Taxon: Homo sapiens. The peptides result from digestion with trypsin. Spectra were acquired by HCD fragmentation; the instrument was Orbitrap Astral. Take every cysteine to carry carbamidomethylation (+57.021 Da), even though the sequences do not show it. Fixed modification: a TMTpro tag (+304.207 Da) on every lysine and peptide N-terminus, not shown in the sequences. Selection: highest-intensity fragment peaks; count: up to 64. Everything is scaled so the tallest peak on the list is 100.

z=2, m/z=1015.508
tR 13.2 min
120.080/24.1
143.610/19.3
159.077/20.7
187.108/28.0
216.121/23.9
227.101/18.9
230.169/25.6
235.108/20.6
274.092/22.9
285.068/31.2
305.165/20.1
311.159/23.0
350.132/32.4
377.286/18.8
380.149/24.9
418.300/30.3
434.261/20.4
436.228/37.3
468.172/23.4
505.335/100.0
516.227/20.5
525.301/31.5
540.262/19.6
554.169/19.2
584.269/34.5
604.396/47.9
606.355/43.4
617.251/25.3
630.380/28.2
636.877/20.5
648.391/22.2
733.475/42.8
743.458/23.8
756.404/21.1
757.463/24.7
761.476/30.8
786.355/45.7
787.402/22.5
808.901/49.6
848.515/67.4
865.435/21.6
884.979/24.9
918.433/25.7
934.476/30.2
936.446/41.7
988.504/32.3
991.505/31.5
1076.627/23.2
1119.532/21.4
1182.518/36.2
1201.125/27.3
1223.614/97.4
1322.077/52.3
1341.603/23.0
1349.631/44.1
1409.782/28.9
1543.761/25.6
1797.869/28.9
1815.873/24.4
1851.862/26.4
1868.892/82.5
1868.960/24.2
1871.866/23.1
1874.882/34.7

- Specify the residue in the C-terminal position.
  R, that is, arginine.

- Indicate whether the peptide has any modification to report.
  No reportable modification.

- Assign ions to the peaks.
  120.080 F immonium, 305.165 y2-NH3, 434.261 b1, 436.228 y3, 630.380 b3-H2O, 648.391 b3, 743.458 b4-H2O, 761.476 b4, 848.515 b5, 918.433 y7-H2O, 936.446 y7, 1182.518 y9, 1223.614 b8

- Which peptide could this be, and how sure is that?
  ELTLSMDELEENFR - confident

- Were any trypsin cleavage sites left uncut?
  No, none.